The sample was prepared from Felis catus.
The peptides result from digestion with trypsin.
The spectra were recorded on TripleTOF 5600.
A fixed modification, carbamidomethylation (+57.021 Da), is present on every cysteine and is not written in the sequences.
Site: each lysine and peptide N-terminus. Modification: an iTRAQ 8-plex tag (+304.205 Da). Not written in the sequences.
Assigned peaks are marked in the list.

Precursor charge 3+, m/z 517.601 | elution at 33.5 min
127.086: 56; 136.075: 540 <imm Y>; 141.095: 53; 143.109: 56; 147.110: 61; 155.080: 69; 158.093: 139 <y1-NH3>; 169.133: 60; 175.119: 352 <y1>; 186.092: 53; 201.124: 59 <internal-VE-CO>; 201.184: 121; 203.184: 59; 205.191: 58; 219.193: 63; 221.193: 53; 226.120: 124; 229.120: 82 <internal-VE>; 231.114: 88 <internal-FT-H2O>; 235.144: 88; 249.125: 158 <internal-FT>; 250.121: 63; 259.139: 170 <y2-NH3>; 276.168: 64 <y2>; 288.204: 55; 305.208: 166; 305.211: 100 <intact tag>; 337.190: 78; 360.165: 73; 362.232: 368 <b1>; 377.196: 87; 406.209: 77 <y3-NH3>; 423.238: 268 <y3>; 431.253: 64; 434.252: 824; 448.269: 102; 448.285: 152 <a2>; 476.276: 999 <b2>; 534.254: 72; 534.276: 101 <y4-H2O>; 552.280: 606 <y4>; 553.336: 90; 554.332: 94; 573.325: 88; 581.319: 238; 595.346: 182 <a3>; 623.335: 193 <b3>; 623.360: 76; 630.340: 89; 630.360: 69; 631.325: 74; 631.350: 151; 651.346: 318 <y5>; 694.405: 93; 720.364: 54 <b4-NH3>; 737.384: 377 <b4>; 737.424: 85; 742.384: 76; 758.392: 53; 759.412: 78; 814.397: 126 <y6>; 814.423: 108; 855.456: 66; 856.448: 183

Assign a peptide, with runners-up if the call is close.
GNFNYVEFTR (almost certain, 99%)

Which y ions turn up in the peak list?
y1, y2, y3, y4, y5 and y6.

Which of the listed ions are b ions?
b1, b2, b3 and b4.

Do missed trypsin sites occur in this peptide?
No missed cleavages.